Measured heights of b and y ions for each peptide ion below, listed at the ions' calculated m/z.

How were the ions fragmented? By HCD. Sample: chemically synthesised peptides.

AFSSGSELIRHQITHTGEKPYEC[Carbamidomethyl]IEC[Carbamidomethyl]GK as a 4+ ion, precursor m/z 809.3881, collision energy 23
```text
1436.190 : 25 (b25^2+)
1185.601 : 26 (b11)
1155.481 : 65 (y9)
1040.532 : 96 (b19^2+)
1030.147 : 32 (b27^3+)
1025.472 : 29 (y17^2+)
1006.147 : 999 (y26^3+)
977.136 : 229 (y25^3+)
976.485 : 23 (b18^2+)
961.443 : 36 (y16^2+)
948.125 : 72 (y24^3+)
929.118 : 62 (y23^3+)
904.901 : 66 (y15^2+)
900.107 : 74 (y22^3+)
895.365 : 44 (y7)
857.093 : 49 (y21^3+)
854.377 : 30 (y14^2+)
832.929 : 25 (b15^2+)
823.743 : 25 (b22^3+)
819.398 : 52 (y20^3+)
785.847 : 38 (y13^2+)
781.704 : 85 (y19^3+)
735.324 : 45 (y12^2+)
657.333 : 114 (b12^2+)
606.292 : 26 (y5)
578.244 : 81 (y9^2+)
364.165 : 54 (y3)
306.145 : 90 (b3)
219.113 : 284 (b2)
```

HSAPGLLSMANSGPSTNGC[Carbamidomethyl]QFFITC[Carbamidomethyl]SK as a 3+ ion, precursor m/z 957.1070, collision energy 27
```text
1646.730 : 204 (y14)
1361.598 : 285 (y11)
1247.555 : 328 (y10)
1223.584 : 239 (b13)
1079.530 : 308 (b11)
1030.503 : 134 (y8)
965.487 : 207 (b10)
902.444 : 422 (y7)
894.450 : 138 (b9)
852.379 : 148 (y15^2+)
823.869 : 427 (y14^2+)
763.410 : 222 (b8)
755.376 : 304 (y6)
676.378 : 253 (b7)
608.307 : 330 (y5)
563.294 : 143 (b6)
495.223 : 999 (y4)
483.247 : 145 (b10^2+)
394.175 : 271 (y3)
382.208 : 188 (b8^2+)
296.135 : 166 (b3)
234.145 : 152 (y2)
225.098 : 201 (b2)
147.113 : 64 (y1)
```

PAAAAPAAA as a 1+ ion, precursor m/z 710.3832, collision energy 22
```text
621.336 : 449 (b8)
613.330 : 6 (y8)
550.298 : 169 (b7)
542.293 : 36 (y7)
479.261 : 70 (b6)
471.256 : 35 (y6)
400.219 : 141 (y5)
382.208 : 999 (b5)
329.182 : 626 (y4)
311.171 : 130 (b4)
240.134 : 55 (b3)
232.129 : 2 (y3)
169.097 : 25 (b2)
161.092 : 2 (y2)
```

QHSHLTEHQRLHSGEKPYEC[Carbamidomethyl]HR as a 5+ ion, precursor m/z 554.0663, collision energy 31
```text
861.367 : 712 (y6)
764.314 : 440 (y5)
759.703 : 301 (y18^3+)
722.008 : 728 (y17^3+)
700.312 : 181 (y11^2+)
688.326 : 521 (y16^3+)
645.311 : 849 (y15^3+)
631.783 : 307 (y10^2+)
601.251 : 508 (y4)
599.625 : 273 (y14^3+)
588.267 : 288 (y9^2+)
550.273 : 105 (b14^3+)
531.266 : 125 (b13^3+)
495.235 : 111 (y7^2+)
472.209 : 831 (y3)
431.187 : 999 (y6^2+)
236.608 : 121 (y3^2+)
175.119 : 362 (y1)
```

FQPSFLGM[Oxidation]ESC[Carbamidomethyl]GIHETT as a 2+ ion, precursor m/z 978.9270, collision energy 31
```text
1681.720 : 219 (y15)
1584.667 : 50 (y14)
1497.635 : 105 (y13)
1350.566 : 175 (y12)
1237.482 : 502 (y11)
1180.461 : 60 (y10)
1033.426 : 127 (y9)
905.393 : 36 (y16^2+)
904.383 : 178 (y8)
841.363 : 999 (y15^2+)
817.351 : 130 (y7)
777.393 : 22 (b7)
749.321 : 39 (y13^2+)
720.372 : 61 (b6)
675.787 : 30 (y12^2+)
657.320 : 103 (y6)
607.287 : 31 (b5)
487.215 : 432 (y4)
460.219 : 22 (b4)
276.134 : 750 (b2)
221.113 : 14 (y2)
```

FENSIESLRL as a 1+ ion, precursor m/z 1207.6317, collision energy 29
```text
1076.537 : 592 (b9)
931.521 : 969 (y8)
817.478 : 153 (y7)
807.352 : 85 (b7)
730.446 : 76 (y6)
720.320 : 109 (b6)
617.362 : 82 (y5)
591.277 : 98 (b5)
488.319 : 999 (y4)
478.193 : 207 (b4)
401.287 : 156 (y3)
391.161 : 90 (b3)
288.203 : 110 (y2)
277.118 : 127 (b2)
```